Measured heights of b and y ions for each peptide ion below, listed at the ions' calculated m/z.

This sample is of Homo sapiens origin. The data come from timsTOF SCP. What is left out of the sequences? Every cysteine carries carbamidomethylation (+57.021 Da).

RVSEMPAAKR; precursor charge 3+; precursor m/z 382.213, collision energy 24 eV
271.674	39	y5(2+)
343.209	30	b3
374.251	21	y3
445.288	47	y4
472.251	100	b4
542.341	89	y5
603.292	61	b5
673.381	26	y6

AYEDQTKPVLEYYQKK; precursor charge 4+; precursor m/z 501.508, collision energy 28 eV
275.208	77	y2
364.150	58	b3
403.266	76	y3
429.721	98	y6(2+)
486.263	60	y7(2+)
516.753	86	b9(2+)
566.330	59	y4
584.324	86	y9(2+)
607.236	48	b5
648.372	100	y10(2+)
698.895	95	y11(2+)
719.348	44	b12(2+)
729.393	77	y5
820.438	93	y13(2+)
858.436	71	y6
884.959	83	y14(2+)
971.520	16	y7
1167.641	19	y9

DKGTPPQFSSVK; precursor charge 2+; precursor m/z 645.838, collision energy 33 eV
244.129	51	b2
402.198	47	b4
567.314	59	y5
596.304	60	b6
724.362	34	b7
792.425	67	y7
889.478	100	y8
990.525	40	y9
1047.547	54	y10

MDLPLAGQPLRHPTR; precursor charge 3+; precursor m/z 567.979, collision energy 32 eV
247.075	53	b2
360.159	36	b3
510.278	57	y4
531.302	54	y9(2+)
566.820	46	y10(2+)
623.362	51	y11(2+)
671.889	100	y12(2+)

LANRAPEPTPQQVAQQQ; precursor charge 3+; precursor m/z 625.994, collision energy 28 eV
275.135	42	y2
376.706	53	b7(2+)
403.194	36	y3
425.233	64	b8(2+)
455.272	37	b4
474.231	60	y4
475.756	64	b9(2+)
524.283	68	b10(2+)
526.310	53	b5
573.299	55	y5
588.312	87	b11(2+)
623.362	23	b6
652.341	30	b12(2+)
701.358	30	y6
701.875	58	b13(2+)
737.394	100	b14(2+)
752.405	88	b7
801.423	55	b15(2+)
865.453	55	b16(2+)
926.469	32	y8
950.505	61	b9
1175.617	22	b11

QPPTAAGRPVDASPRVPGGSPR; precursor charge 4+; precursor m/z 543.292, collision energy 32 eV
272.172	38	y2
285.653	55	y6(2+)
416.225	27	y4
461.764	46	y9(2+)
473.247	32	y5
505.281	62	y10(2+)
540.799	100	y11(2+)
570.299	78	y6
598.313	41	y12(2+)
647.847	42	y13(2+)
669.368	31	y7
696.373	78	y14(2+)
779.416	25	b8

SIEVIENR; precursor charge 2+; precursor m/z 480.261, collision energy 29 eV
289.162	19	y2
330.166	19	b3
418.204	41	y3
429.234	10	b4
531.289	75	y4
542.318	14	b5
630.357	37	y5
759.400	100	y6
872.484	12	y7

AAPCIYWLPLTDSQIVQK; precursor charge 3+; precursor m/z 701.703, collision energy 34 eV
374.240	64	y3
400.165	49	b4
564.817	92	y10(2+)
615.382	56	y5
621.359	67	y11(2+)
676.312	8	b6
702.414	100	y6
817.441	88	y7
862.392	80	b7
918.489	50	y8
975.476	85	b8
1031.573	28	y9
1128.626	73	y10

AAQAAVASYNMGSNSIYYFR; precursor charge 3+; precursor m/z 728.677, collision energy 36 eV
271.140	56	b3
322.187	99	y2
342.177	100	b4
413.214	61	b5
485.251	51	y3
512.283	51	b6
583.320	38	b7
619.287	75	y10(2+)
648.314	88	y4
670.352	48	b8
676.309	80	y11(2+)
761.398	42	y5
801.356	23	y13(2+)
848.430	63	y6
947.458	32	b10
962.473	70	y7
1049.505	31	y8
1106.526	62	y9

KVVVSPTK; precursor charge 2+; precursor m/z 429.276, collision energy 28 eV
248.160	9	y2
327.239	14	b3
345.213	55	y3
426.307	13	b4
432.245	52	y4
513.340	10	b5
531.314	100	y5
630.382	47	y6
711.440	13	b7
729.451	31	y7

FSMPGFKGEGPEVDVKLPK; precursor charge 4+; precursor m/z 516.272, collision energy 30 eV
244.166	53	y2
357.250	100	y3
485.345	36	y4
512.805	43	y9(2+)
584.413	43	y5
605.838	68	y11(2+)
699.440	22	y6
798.508	29	y7
800.441	41	y15(2+)
848.967	37	y16(2+)
1024.604	21	y9
1038.471	25	b10